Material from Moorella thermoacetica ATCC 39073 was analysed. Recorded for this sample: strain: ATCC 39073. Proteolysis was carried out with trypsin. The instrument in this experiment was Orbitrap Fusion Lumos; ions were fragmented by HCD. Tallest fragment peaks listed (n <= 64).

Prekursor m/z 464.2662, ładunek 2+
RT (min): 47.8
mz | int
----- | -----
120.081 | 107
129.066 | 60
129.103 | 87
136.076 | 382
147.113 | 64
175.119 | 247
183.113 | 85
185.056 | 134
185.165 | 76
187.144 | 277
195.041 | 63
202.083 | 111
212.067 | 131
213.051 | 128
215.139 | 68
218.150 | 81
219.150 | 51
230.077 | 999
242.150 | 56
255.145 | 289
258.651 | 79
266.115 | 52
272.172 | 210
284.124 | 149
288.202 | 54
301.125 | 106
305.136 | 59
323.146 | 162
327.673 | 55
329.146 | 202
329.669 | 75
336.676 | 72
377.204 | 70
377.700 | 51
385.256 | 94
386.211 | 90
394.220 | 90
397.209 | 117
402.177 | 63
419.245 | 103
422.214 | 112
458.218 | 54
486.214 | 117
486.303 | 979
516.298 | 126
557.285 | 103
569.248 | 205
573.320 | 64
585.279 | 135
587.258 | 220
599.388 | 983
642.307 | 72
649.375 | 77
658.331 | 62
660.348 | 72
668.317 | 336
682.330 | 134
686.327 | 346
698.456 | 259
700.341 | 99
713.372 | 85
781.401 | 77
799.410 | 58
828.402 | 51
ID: DNVITIPR
Est. probability: 50%
Alternatives: DNVLTIPR (50%)
I/L variants: identical fragment masses.
Interpreted peaks (first sequence):
  230.077 b(2)+
  599.388 y(5)+
  486.303 y(4)+
  255.145 y(2)-NH3+
  187.144 internal-IT-CO
  698.456 y(6)+
  175.119 y(1)+
  272.172 y(2)+
  329.146 b(3)+
  212.067 b(2)-H2O+
  213.051 b(2)-NH3+
  202.083 a(2)+
  385.256 y(3)+
  215.139 internal-IT